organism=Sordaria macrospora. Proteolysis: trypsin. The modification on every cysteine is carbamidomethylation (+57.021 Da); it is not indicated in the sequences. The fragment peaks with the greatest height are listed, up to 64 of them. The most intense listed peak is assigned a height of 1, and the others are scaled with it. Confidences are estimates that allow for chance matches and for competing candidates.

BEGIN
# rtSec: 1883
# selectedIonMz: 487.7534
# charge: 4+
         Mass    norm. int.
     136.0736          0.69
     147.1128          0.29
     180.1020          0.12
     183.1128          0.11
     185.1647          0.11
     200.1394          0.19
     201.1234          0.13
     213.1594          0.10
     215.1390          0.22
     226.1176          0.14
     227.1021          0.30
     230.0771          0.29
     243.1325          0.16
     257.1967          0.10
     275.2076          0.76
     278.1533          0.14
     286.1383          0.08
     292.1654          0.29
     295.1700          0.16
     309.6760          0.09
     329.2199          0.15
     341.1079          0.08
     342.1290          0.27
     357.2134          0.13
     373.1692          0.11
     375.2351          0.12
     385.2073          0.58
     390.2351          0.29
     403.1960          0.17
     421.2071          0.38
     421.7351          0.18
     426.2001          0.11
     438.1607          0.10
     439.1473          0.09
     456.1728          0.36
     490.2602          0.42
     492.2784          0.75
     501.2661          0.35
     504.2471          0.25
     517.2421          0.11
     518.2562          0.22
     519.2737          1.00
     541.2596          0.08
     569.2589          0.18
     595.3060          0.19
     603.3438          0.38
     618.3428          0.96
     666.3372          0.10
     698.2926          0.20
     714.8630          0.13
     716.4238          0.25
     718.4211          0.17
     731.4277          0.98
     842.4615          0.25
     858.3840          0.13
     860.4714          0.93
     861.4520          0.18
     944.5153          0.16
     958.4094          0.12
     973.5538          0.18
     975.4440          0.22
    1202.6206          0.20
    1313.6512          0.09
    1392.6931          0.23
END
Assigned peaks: 147.1128 -> y1 +K; 275.2076 -> y2 +K; 390.2351 -> y3 +D; 519.2737 -> y4 +E; 618.3428 -> y5 +V; 309.6760 -> y5 2+; 731.4277 -> y6 +L; 860.4714 -> y7 +E; 973.5538 -> y8 +I; 1202.6206 -> y10 +DN; 666.3372 -> y11 2+ +E; 714.8630 -> y12 2+ +P; 292.1654 -> b2 +YK; 421.2071 -> b3 +E; 975.4440 -> b8; 257.1967 -> y2-H2O; 501.2661 -> y4-H2O; 357.2134 -> y6-H2O 2+; 842.4615 -> y7-H2O; 421.7351 -> y7-H2O 2+; 403.1960 -> b3-H2O; 958.4094 -> b8-NH3; 185.1647 -> internal LV-CO; 213.1594 -> internal LV; 215.1390 -> internal IE-CO; 227.1021 -> internal PE; 230.0771 -> internal DN; 243.1325 -> internal IE; 342.1290 -> internal PED; 373.1692 -> internal EDK; 456.1728 -> internal PEDN; 569.2589 -> internal PEDNI; 136.0736 -> immonium Y
Candidate sequences: {"YKEVPEDNIELVEDKK": "confident, 99%"}
Mods: none | Formula: C86H138N20O31 | Intensity explained: 64% | Backbone bonds with an ion: 13 of 15 | Protein: Translation machinery-associated protein 22 (SMACR_00465, A0A8S9A0H2) | Protein's organism: Sordaria macrospora | Order not shown by the fragments: Y1-K2, D7-N8